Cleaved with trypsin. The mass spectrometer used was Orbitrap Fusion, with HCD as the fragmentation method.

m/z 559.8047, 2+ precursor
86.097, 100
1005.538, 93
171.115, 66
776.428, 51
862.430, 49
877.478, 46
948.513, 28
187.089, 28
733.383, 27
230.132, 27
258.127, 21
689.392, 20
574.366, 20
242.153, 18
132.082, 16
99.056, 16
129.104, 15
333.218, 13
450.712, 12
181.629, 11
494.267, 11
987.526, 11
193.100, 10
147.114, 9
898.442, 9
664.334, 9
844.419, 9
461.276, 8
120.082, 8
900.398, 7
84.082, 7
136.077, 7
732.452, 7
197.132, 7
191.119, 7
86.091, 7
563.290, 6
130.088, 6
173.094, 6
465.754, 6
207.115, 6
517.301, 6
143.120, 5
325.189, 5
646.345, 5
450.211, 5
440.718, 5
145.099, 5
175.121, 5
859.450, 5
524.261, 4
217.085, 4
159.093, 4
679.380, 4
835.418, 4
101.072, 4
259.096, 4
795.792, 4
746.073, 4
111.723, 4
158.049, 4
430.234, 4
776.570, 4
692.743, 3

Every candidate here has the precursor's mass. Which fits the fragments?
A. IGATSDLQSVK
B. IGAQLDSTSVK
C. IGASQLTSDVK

Answer A: IGATSDLQSVK.

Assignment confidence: 99%
Interpreted peaks: imm. K-NH3 84.082 | imm. L/I 86.097 | imm. Q 101.072 | y1-H2O 129.104 | y1-NH3 130.088 | a2 143.120 | internal AT-CO 145.099 | y1 147.114 | b2 171.115 | internal AT 173.094 | b3 242.153 | b4-H2O 325.189 | y3 333.218 | b5 430.234 | y4 461.276 | y9-H2O^2+ 465.754 | y10-H2O^2+ 494.267 | y5 574.366 | y6 689.392 | y7 776.428 | y8-H2O 859.450 | y8 877.478 | y9 948.513 | y10-H2O 987.526 | y10 1005.538